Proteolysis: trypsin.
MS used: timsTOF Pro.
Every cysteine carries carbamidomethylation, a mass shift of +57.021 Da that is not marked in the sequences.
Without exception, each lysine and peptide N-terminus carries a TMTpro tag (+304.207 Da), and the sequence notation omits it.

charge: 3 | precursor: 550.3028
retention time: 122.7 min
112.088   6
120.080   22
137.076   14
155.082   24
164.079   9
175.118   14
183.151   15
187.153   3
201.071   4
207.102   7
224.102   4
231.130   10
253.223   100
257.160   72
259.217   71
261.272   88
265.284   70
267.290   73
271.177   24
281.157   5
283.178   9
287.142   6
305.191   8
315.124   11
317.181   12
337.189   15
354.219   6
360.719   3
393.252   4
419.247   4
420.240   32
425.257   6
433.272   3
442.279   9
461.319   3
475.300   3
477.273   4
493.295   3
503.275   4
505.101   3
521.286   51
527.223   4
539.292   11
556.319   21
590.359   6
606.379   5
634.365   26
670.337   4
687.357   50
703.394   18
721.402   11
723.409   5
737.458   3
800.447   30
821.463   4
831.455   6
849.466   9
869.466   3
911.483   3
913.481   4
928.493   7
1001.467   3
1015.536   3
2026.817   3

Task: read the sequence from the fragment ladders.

The uncharged mass of the precursor at m/z 550.3028 (3+) is 1647.887 Da.

y ions: C-terminus first, starting mass water plus a proton (19.018):
y1 175.118: +156.100 = R
y(n) 442.279: +267.161 = a gap, left open
y(n) 556.319: +114.040 = N
y(n) 687.357: +131.038 = M
y(n) 800.447: +113.090 = L/I
y(n) 928.493: +128.046 = Q
y(n) 1015.536: +87.043 = S
Remainder from the last y ion to MH+: 633.36 = a gap, left open

b series, N-terminal end first, starting from the mass of a proton (1.007):
b1 420.240: +419.233 = D with the terminal +304.21
b2 521.286: +101.046 = T
b3 634.365: +113.079 = L/I
b4 721.402: +87.037 = S
b5 849.466: +128.064 = Q

These singly charged ions give only part of the sequence: DTLSQLMN{267.161}R. Mass does not tell L from I, so L stands for either.

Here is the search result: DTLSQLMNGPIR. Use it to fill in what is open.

GPI accounts for the 267.161 gap (calc. 267.158).
The peptide's calculated mass is 1647.894 Da.

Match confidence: confident
Peak annotations:
mz,ion
175.118,y1
442.279,y4
556.319,y5
687.357,y6
800.447,y7
928.493,y8
1015.536,y9
420.240,b1
521.286,b2
634.365,b3
721.402,b4
849.466,b5
271.177,y2-NH3
425.257,y4-NH3
539.292,y5-NH3
670.337,y6-NH3
911.483,y8-NH3
503.275,b2-H2O
703.394,b4-H2O
831.455,b5-H2O
493.295,a2
606.379,a3
821.463,a5
112.088,imm(R-NH3)